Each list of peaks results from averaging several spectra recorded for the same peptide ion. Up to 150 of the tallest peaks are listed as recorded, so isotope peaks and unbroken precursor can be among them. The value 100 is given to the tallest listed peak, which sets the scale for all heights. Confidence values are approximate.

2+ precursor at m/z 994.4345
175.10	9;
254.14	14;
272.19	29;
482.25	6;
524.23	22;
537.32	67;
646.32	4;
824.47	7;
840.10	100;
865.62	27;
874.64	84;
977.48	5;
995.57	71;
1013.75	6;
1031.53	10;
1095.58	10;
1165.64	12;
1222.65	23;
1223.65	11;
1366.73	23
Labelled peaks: y1 175.10 | y2 272.19 | y5 537.32 | y13 1165.64 | y14 1222.65 | y16 1366.73 | y20^2 840.10 | y2-H2O 254.14 | y11-H2O 977.48 | y15-H2O^2 646.32 | y21-H3PO4^2 874.64 | b7-H3PO4 524.23 | y14 13C 1223.65
Top candidate: AAS[Phospho]PSGAGSGAVAGAGSDHGAPR
Confidence: highly likely
PTMs: phosphorylation on S3; Chemical formula: C76H123N28O33P; Calculated mass: 1986.8545 Da; Intensity explained: 75%; Bonds covered: 7 of 22; Order not shown by the fragments: A1-S3, P4-A7, G8-S9, A11-D18, H19-A21

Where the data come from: This sample is of Zea mays origin. Acquired with HCD fragmentation. Fragment tolerance: 0.5 m/z.